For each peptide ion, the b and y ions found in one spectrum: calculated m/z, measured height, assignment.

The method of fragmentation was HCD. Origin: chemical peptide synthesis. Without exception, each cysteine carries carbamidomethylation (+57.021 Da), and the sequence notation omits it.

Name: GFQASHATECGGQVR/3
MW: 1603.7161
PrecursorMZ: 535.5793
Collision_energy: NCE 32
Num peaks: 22
175.12 250 y1
205.10 421 b2
274.19 109 y2
333.16 125 b3
338.66 172 y6^2
402.25 31 y3
404.19 31 b4
459.27 250 y4
516.29 999 y5
557.76 468 y10^2
601.27 312 y11^2
628.28 172 b6
636.79 640 y12^2
676.32 859 y6
700.82 343 y13^2
800.37 78 b8
805.36 437 y7
906.41 765 y8
929.41 78 b9
977.45 718 y9
1114.51 78 y10
1201.54 94 y11

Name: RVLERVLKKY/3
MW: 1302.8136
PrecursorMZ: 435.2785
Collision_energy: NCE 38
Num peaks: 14
182.08 579 y1
256.18 70 b2
310.18 130 y2
327.71 420 b5^2
369.26 180 b3
377.24 110 b6^2
433.78 250 b7^2
438.27 20 y3
497.83 999 b8^2
551.36 20 y4
561.88 519 b9^2
806.52 20 y6
866.56 50 b7
994.65 20 b8

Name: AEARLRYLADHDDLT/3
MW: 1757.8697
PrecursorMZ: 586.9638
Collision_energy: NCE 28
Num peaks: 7
120.07 266 y1
233.15 133 y2
580.31 400 b10^2
648.84 133 b11^2
706.36 133 b12^2
763.87 999 b13^2
820.41 133 b14^2